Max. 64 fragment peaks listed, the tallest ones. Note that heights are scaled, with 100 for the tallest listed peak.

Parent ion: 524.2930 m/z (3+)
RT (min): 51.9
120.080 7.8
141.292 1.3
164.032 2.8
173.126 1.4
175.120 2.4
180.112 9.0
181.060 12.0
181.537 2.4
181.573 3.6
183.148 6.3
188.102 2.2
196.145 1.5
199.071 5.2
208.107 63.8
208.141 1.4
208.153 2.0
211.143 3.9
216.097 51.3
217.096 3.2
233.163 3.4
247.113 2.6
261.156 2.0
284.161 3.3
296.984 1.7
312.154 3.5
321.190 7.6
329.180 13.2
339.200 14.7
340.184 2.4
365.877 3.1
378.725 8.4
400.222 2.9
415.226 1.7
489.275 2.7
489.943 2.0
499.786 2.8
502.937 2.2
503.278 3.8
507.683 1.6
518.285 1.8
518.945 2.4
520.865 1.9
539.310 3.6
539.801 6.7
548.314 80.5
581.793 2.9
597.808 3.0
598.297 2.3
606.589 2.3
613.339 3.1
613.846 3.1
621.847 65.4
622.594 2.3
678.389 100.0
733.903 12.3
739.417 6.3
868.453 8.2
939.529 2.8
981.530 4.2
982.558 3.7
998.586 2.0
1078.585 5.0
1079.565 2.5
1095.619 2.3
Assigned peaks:
120.08 F immonium
175.12 y1
183.15 internal-PL-CO
188.10 a2
199.07 b2-NH3
211.14 internal-PL
216.10 b2
233.16 internal-LF-CO
261.16 internal-LF
312.15 b3-NH3
329.18 b3
340.18 internal-PLE
378.73 y6^2
499.79 y8^2
518.29 parent-H2O^3
539.80 y9-NH3^2
548.31 y9^2
613.34 y10-NH3^2
613.85 y10-NH3^2+i
621.85 y10^2
678.39 y11^2
733.90 y12-NH3^2
739.42 y6-NH3
868.45 y7-NH3
1078.59 y9-NH3
1095.62 y9
Interpretation: SQLFPLESIRQPR - 99%
Mods: none
Molecular formula: C70H115N21O20
Mass error: -3.5 ppm
Cleavages seen: 6 of 12
From protein: Opiorphin prepropeptide (OPRPN, Q99935)
Species: Homo sapiens
Observed mass: 1569.857 Da
Residues whose order the peaks leave open: S1-Q2, L6-E7, S8-P12

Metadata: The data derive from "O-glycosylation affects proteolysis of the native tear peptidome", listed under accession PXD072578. Organism: Homo sapiens. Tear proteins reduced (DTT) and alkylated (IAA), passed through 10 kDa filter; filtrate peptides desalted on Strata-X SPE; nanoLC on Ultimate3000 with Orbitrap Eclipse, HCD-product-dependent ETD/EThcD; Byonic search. The sample: material: tear fluid; extract: endogenous peptides (10 kDa filtrate). Was there a digestion step? No, the peptides were measured without protease treatment. The fragmentation method was HCD, and the measurements were made on Orbitrap Eclipse.